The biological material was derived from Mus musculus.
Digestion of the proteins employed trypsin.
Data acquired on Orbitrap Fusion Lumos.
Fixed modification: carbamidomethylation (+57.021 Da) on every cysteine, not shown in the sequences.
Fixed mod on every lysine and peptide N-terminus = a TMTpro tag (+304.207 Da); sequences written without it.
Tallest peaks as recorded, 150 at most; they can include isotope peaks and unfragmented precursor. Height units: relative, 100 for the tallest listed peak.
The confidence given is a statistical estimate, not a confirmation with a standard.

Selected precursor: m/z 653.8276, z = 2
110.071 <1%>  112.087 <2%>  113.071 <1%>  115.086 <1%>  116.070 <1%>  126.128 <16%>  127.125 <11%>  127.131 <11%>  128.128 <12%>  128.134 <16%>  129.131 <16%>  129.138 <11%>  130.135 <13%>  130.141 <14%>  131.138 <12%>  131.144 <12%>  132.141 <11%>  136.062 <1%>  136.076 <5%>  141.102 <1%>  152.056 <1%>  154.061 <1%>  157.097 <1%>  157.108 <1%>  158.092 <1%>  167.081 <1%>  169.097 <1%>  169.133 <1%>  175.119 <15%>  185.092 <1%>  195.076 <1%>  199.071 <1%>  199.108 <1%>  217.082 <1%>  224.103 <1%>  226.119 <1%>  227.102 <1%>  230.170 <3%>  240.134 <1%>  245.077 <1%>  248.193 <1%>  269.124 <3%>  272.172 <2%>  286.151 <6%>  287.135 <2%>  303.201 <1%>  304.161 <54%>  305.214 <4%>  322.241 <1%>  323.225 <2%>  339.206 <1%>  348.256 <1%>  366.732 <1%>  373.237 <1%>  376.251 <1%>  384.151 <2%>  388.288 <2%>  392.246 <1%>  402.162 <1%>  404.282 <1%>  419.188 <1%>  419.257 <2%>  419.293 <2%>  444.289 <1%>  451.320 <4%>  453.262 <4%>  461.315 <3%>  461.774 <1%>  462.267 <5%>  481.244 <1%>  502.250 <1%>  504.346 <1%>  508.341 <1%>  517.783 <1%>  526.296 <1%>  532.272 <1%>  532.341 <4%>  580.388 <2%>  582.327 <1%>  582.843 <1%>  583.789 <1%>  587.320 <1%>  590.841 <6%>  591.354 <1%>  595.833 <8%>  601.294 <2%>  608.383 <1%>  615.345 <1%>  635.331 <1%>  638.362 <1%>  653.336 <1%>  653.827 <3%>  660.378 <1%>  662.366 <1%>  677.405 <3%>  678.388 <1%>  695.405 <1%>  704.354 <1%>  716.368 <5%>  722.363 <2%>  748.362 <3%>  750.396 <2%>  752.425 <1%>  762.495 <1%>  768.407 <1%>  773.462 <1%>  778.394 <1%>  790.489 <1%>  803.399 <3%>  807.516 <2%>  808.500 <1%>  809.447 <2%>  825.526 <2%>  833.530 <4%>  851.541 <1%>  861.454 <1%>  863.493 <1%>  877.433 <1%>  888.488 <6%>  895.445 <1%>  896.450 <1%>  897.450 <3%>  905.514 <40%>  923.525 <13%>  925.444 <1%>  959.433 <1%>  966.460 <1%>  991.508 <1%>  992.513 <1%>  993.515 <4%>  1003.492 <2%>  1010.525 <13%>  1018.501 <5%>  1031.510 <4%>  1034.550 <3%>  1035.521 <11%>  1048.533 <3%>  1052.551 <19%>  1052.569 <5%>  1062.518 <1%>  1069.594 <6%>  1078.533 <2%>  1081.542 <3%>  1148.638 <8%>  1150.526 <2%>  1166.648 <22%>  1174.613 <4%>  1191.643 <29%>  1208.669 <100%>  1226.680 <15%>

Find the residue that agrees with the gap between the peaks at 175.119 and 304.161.
Gap of 129.042 observed, consistent with residue mass 129.043 for glutamate (E).

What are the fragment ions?
y1 = 175.119; y2 = 304.161; y3 = 419.188; y4 = 532.272; b1 = 461.315; b2 = 608.383; b5 = 1003.492; b5^2 = 502.250; y1-H2O = 157.108; y1-NH3 = 158.092; y2-H2O = 286.151; y2-NH3 = 287.135; y3-NH3 = 402.162; y5-H3PO4 = 601.294; y6-H3PO4 = 748.362; b2-NH3 = 591.354; b3-H3PO4 = 677.405; b4-H3PO4 = 790.489; b5-H3PO4 = 905.514; b5-H3PO4^2 = 453.262; b6-H3PO4 = 1034.550; b6-H3PO4^2 = 517.783; a2 = 580.388; precursor^2 = 653.827; imm. R-NH3 = 112.087; tag ion = 305.214; reporter = 126.128; reporter = 127.125; reporter = 127.131; reporter = 128.128; reporter = 128.134; reporter = 129.131; reporter = 129.138; reporter = 130.135; reporter = 130.141; reporter = 131.138; reporter = 131.144; reporter = 132.141

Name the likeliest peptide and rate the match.
RFS[Phospho]LDER (99%)

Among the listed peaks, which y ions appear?
y1, y2, y3 and y4.